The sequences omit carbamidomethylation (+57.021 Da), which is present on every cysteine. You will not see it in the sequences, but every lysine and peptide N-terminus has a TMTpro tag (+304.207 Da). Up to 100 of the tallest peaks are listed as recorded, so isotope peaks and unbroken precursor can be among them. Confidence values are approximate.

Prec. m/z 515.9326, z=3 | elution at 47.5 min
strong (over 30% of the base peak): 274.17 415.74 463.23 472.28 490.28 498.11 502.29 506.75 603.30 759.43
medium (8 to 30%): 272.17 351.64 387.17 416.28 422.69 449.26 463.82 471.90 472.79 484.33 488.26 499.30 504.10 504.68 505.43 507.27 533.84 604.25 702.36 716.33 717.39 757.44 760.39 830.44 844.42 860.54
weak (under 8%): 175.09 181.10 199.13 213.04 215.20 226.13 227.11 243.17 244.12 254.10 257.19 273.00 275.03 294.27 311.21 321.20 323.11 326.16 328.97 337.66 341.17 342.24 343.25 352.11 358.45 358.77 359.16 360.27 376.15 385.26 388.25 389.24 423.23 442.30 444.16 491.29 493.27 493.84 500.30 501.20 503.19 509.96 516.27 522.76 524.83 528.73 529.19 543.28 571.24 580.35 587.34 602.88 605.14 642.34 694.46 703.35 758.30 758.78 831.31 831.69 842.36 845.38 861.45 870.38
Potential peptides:
#1 ANPDQITDPDR 0.99
Modified residues: only the fixed ones
Calculated mass: 1544.7755 Da
Bonds covered: 9 of 10
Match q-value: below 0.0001
Protein match: LysM domain-containing protein (KY5_7199c, A0A291QL12)
Protein positions: 140-150
Precursor neutral mass: 1544.776 Da
What each peak is:
175.09,y1
272.17,y2-H2O
358.77,y6^2
376.15,b1
387.17,y3
388.25,y3 13C
415.74,b5^2
422.69,y7^2
463.23,b6-H2O^2
472.28,b6^2 or b2-H2O
490.28,b2
491.29,b2 13C
502.29,y4
503.19,y4 13C
528.73,y9^2
587.34,b3
603.30,y5
604.25,y5 13C
702.36,b4
703.35,b4 13C
716.33,y6
717.39,y6 13C
830.44,b5
831.31,b5 13C
844.42,y7
845.38,y7 13C

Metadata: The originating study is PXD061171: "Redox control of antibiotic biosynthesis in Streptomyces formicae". Source species: Streptomyces formicae. Sample conditions: material: whole-cell biomass; medium: SFM agar; time: 5 days growth. Peptides were generated by digestion with trypsin. Which instrument and fragmentation? Orbitrap Eclipse and CID. Fragment masses are of low resolution, good to about 0.5 m/z.